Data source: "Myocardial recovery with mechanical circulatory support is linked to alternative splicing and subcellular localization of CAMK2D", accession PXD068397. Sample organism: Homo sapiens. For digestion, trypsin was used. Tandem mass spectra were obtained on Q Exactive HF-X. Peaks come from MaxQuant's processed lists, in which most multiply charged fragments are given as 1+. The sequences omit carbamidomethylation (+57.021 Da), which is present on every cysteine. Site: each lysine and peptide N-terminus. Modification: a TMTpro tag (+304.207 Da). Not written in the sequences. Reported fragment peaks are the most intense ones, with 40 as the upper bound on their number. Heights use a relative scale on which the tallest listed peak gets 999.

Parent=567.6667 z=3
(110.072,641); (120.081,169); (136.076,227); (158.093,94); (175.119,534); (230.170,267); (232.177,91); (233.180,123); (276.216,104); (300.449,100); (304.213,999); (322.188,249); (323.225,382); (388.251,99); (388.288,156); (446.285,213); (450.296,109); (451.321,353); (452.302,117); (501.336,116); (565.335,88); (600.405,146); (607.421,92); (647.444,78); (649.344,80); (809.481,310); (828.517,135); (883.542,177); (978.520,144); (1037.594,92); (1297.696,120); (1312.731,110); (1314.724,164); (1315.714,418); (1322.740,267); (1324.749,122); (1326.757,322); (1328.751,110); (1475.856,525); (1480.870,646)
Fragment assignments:
- 304.21: y2^2+
- 175.12: y1
- 809.48: y4
- 600.41: b3-CH4SO
- 828.52: b5-CH4SO
- 501.34: b2-CH4SO
- 158.09: y1-NH3
- 607.42: y2
- 1037.59: y6
- 565.34: b2
Proposed sequence: M(ox)LVLDSDKR
Certainty: almost certain
PTMs: oxidation on M1; Elemental formula: C61[13C]14H131N15[15N]4O22S; Monoisotopic mass: 1699.9788 Da; Error: -0.3 ppm; Share of listed intensity explained: 28%; Source protein: Mitogen-activated protein kinase 14 (MAPK14, Q16539); Taxon: Homo sapiens; Neutral mass: 1699.978 Da; Order taken from the database: M1-L2, L4-D5, S6-D7